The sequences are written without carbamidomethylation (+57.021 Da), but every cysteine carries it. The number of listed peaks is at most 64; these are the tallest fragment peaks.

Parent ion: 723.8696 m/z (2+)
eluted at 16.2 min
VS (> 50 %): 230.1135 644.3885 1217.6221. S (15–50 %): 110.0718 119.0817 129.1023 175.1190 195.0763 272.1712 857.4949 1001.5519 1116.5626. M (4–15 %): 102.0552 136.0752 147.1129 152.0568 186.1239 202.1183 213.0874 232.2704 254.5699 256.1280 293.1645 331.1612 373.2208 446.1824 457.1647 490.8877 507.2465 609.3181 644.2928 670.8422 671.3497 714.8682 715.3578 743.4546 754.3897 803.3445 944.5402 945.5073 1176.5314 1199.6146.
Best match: TQTN[Deamidated]GSNVPFKPR - 99%
Modified residues: deamidation on N4 | Calculated mass: 1445.7263 Da | Precursor mass error: -1.1 ppm | Share of listed intensity explained: 68% | Cleavages seen: 9 of 12 | Protein's organism: Homo sapiens | Observed mass: 1445.725 Da
Fragment assignments:
mz,ion
175.12,y1
202.12,a2
213.09,b2-NH3
230.11,b2
272.17,y2
331.16,b3
373.22,int PFK
446.18,b4
609.32,y11++
644.39,y5
714.87,parent-H2O++
715.36,parent-NH3++
743.45,y6
803.34,b8
857.49,y7
944.54,y8
1001.55,y9
1116.56,y10
1199.61,y11-H2O
1217.62,y11

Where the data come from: Sample source (organism): Homo sapiens. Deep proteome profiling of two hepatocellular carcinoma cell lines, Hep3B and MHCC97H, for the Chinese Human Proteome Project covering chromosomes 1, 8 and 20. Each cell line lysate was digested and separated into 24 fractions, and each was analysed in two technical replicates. Conditions of this sample: run type: fraction series; strain: Hep3B; material: cells; health: hepatocellular carcinoma; method: Q Exactive, data-dependent LC-MS/MS; fraction: fraction 2. Fragmented by HCD.